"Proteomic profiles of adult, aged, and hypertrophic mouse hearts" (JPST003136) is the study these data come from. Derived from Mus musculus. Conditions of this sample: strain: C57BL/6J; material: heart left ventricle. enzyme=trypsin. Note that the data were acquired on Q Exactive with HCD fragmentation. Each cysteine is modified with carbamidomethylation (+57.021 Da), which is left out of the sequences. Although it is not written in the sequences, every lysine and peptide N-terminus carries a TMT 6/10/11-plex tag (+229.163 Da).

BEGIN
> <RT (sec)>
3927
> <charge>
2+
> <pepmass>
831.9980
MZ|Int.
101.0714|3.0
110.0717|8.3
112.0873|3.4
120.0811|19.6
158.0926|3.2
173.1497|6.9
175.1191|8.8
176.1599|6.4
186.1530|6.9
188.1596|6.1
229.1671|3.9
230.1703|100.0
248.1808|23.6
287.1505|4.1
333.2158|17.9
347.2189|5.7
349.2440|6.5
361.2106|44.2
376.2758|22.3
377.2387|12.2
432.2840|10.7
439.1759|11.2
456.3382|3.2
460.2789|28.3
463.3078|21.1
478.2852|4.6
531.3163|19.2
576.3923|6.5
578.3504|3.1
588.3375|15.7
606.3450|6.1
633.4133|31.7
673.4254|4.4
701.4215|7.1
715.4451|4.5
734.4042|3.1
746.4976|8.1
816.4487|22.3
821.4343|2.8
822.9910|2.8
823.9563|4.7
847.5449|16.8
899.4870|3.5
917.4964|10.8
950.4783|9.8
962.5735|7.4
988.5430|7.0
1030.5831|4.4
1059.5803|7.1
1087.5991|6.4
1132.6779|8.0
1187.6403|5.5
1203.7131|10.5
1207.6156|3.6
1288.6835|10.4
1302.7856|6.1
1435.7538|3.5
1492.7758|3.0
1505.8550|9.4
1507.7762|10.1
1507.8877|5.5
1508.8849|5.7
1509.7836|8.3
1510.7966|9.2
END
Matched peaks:
whole tag	230.1703
a1+	333.2158
b1+	361.2106
y1+	376.2758
a2+	432.2840
b2+	460.2789
y2+	463.3078
b3+	531.3163
y3+	576.3923
b4+	588.3375
y4+	633.4133
a5+	673.4254
b5+	701.4215
y5+	746.4976
b6+	816.4487
precursor-H2O++	822.9910
y6+	847.5449
b7-H2O+	899.4870
b7+	917.4964
y7+	962.5735
b8+	1030.5831
b9+	1087.5991
y9+	1132.6779
y10+	1203.7131
y11+	1302.7856
Top candidate: MVAGLDTIGLSK (confidence 99%)
Elemental formula: C68[13C]8H133N15[15N]2O21S; Mass error: +1.4 ppm; Share of listed intensity explained: 62%; Bond coverage: 11 of 11; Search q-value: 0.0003; Source protein: Leucine-rich PPR motif-containing protein, mitochondrial (Lrpprc, Q6PB66); Position in protein: 1163-1174; Taxon: Mus musculus; Observed mass: 1661.981 Da; Order taken from the database: none